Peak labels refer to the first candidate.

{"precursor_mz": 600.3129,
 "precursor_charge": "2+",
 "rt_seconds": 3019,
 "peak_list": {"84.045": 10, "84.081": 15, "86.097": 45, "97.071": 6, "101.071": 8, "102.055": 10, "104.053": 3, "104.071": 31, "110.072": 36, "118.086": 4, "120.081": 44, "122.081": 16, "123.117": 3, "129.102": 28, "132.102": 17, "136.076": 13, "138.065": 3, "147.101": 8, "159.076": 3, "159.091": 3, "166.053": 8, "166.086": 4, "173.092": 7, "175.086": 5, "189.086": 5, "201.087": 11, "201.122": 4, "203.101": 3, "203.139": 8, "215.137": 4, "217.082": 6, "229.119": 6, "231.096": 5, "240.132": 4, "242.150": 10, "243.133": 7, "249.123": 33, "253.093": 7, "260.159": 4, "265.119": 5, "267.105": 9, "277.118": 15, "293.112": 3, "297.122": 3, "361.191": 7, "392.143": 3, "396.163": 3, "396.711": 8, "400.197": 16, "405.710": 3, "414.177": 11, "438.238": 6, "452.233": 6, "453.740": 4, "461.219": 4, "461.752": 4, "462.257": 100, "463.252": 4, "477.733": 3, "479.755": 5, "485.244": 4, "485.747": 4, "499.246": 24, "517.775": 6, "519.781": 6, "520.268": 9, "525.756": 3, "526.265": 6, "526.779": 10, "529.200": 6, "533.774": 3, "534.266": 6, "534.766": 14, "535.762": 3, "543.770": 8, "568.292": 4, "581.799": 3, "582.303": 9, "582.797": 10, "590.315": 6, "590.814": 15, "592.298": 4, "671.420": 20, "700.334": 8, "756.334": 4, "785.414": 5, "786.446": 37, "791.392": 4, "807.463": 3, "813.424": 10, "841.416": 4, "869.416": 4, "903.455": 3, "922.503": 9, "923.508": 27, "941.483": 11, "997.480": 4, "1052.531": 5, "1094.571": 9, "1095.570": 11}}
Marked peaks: [(462.257, "y8(2+)"), (86.097, "imm L/I"), (120.081, "imm F"), (786.446, "y7"), (110.072, "imm H"), (249.123, "a2"), (923.508, "y8"), (499.246, "b8(2+)"), (671.420, "y6"), (132.102, "y1"), (277.118, "b2"), (534.766, "b9(2+)"), (414.177, "b3"), (242.150, "internal-IQ"), (84.045, "imm E-18"), (102.055, "imm E"), (526.779, "y9(2+)"), (101.071, "imm Q"), (203.139, "y2"), (253.093, "internal-HD"), (529.200, "b4"), (517.775, "y9-18(2+)"), (756.334, "b6"), (453.740, "y8-17(2+)"), (997.480, "b8"), (869.416, "b7"), (396.163, "b3-18"), (525.756, "b9-18(2+)")]
Assignment: FEHDARIQAL
Reliability: 99%
Mods: none
Calculated mass: 1198.6095 Da
Precursor mass error: +1.5 ppm
Backbone bonds with an ion: 8 of 9
Source protein: F-box/WD repeat-containing protein 8 (FBXW8, Q8N3Y1)
Residues: 296-305
Species: Homo sapiens

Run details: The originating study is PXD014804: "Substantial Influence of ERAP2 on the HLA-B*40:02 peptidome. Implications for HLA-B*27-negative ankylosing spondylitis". The origin of the sample is Homo sapiens. Sample details: strain: HMy2.C1R transfected with HLA-B*40:02; material: B lymphoblastoid cells; extract: HLA class I-bound peptides (W6/32 immunoaffinity, acid elution). The peptides under study were measured in the absence of a protease digestion step. Fragmentation was carried out by HCD, with Q Exactive as the instrument.